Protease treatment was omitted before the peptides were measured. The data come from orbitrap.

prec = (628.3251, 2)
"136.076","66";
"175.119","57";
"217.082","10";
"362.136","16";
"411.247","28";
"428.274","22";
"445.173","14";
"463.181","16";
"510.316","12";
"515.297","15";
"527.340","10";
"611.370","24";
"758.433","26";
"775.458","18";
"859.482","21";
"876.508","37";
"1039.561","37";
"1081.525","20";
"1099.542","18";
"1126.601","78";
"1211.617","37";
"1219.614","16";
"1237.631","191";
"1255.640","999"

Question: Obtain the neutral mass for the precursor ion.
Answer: 1254.636 Da, calculated as (m/z − 1.00728) × 2.

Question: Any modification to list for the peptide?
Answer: No.

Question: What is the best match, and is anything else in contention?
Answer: ESYTFTVPRR
Confidence: firm, 99%

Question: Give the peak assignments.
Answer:
175.119 → y1
428.274 → y3
527.340 → y4
775.458 → y6
876.508 → y7
1039.561 → y8
1126.601 → y9
217.082 → b2
1081.525 → b9
411.247 → y3-NH3
510.316 → y4-NH3
758.433 → y6-NH3
859.482 → y7-NH3
362.136 → b3-H2O
463.181 → b4-H2O
1255.640 → p
136.076 → immonium Y